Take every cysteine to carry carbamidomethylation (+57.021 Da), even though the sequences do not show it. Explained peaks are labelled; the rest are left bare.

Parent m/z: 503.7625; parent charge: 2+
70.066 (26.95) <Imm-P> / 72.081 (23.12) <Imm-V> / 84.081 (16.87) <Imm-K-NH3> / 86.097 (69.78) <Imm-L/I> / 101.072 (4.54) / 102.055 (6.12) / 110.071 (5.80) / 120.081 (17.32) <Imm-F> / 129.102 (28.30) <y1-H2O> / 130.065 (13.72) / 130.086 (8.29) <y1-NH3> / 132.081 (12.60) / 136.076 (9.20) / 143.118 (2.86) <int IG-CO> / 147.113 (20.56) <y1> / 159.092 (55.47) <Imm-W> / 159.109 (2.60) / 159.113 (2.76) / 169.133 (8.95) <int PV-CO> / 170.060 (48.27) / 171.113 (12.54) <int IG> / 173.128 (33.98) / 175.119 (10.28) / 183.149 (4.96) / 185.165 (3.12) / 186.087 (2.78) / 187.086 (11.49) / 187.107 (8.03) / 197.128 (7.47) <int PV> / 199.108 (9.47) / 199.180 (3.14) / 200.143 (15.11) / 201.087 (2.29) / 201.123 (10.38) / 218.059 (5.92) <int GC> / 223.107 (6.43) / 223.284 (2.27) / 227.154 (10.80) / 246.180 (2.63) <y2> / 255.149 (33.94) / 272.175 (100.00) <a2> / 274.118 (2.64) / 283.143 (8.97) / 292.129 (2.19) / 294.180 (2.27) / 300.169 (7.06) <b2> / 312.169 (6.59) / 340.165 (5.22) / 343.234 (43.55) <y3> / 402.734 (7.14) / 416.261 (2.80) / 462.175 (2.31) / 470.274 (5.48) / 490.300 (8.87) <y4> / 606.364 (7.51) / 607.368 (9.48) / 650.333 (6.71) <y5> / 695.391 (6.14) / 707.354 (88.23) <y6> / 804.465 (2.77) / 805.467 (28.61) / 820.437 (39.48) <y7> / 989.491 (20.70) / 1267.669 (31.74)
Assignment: WIGCFPVK 99%
Elemental formula: C49H71N11O10S
Calculated mass: 1005.5106 Da
Precursor mass error: -0.2 ppm
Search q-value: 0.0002

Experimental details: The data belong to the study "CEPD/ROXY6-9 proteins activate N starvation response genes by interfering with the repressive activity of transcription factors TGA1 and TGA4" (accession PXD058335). Sample origin: Arabidopsis thaliana. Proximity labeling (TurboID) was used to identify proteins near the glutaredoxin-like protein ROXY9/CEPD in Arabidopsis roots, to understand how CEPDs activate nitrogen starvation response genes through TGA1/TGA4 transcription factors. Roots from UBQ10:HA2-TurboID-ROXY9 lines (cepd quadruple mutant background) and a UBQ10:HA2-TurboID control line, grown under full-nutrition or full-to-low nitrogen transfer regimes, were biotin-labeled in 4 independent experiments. Proteins were proteolysed with trypsin. MS/MS acquired on Q Exactive HF. The peak lists were processed by MaxQuant, which moves fragments of known charge to their 1+ m/z.